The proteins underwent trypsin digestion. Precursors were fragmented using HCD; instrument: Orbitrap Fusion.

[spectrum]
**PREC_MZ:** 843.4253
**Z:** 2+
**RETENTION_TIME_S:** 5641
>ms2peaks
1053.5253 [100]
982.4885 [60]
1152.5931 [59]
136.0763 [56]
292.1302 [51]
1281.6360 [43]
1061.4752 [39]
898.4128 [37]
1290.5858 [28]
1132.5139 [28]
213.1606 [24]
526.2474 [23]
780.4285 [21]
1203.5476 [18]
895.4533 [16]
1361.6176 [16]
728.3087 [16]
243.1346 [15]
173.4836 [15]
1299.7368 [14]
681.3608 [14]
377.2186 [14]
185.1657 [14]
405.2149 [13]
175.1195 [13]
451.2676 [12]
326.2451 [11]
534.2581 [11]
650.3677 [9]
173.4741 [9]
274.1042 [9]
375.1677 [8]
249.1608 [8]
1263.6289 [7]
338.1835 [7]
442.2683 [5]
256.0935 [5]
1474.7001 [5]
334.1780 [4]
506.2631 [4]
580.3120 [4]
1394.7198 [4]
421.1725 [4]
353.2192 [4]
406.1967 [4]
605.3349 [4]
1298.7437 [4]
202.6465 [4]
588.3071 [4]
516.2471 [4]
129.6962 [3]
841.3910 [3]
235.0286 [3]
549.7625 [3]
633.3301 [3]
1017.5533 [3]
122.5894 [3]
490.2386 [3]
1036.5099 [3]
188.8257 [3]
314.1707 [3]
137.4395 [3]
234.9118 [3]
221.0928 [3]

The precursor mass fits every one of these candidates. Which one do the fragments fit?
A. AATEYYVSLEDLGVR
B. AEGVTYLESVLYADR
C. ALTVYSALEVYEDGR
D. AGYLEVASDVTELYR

Choice D (AGYLEVASDVTELYR). b and y ion matches: 1 for A, 1 for B, 2 for C and 16 for D.

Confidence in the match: 99%
Peak identities: {"136.08": "Imm-Y", "175.12": "y1", "221.09": "GY internal", "243.13": "LE internal", "256.09": "ASD-18 internal", "274.10": "ASD internal", "292.13": "b3", "334.18": "GYL internal", "338.18": "y2", "377.22": "a4", "405.21": "b4", "406.20": "YLE internal", "451.27": "y3", "506.26": "a5", "516.25": "b5-18", "534.26": "b5", "580.31": "y4", "605.33": "a6", "633.33": "b6", "681.36": "y5", "780.43": "y6", "895.45": "y7", "982.49": "y8", "1053.53": "y9", "1152.59": "y10", "1263.63": "y11-18", "1281.64": "y11", "1394.72": "y12"}
Probably co-isolated: VLLASAAYGLSDGYMR (2+, m/z 843.93): b2 213.16, b3 326.25, y4 526.25, y6 728.31, y7 841.39, y8 898.41, y9 1061.48, y10 1132.51, y11 1203.55, y12 1290.59, y13 1361.62, y14 1474.70